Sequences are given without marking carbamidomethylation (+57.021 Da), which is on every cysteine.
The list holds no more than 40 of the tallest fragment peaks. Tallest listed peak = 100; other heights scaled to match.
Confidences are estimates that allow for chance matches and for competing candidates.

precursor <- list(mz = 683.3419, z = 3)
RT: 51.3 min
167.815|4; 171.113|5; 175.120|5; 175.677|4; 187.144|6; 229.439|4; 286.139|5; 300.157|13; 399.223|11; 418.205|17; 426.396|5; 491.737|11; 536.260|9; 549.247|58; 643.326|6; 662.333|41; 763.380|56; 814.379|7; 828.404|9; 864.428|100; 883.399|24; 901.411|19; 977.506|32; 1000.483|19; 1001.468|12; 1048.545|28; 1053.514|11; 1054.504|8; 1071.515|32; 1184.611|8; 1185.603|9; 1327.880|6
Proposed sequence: LGEVGN(+0.98)GWSVAITTLMNER (95%)
Molecular formula: C88H142N24O30S; Error: -0.3 ppm; Intensity explained: 85%; Bond coverage: 13 of 18; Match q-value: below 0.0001; Protein match: Acyl-CoA dehydrogenase (acdA2, A0A0D8FYM8); Organism: Ferrimicrobium acidiphilum; Observed mass: 2047.004 Da
Peaks accounted for:
b(2) 171.113
y(1) 175.120
int GEV 286.139
b(3) 300.157
b(4) 399.223
y(3) 418.205
y(4) 549.247
y(5) 662.333
y(6) 763.380
b(8) 814.379
y(7) 864.428
b(9)-H2O 883.399
b(9) 901.411
y(8) 977.506
b(10) 1000.483
y(9) 1048.545
b(11)-H2O 1053.514
b(11)-NH3 1054.504
b(11) 1071.515
b(12) 1184.611

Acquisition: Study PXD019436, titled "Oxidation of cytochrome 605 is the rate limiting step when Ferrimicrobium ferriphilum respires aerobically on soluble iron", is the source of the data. The sample under study is from Ferrimicrobium acidiphilum DSM 19497. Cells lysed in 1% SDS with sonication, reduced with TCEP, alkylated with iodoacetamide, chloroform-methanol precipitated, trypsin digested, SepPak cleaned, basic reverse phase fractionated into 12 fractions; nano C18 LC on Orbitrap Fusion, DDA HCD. The sample: strain: DSM 19497; material: cells. The proteins were cleaved with trypsin. Precursors were fragmented using HCD; instrument: Orbitrap Fusion.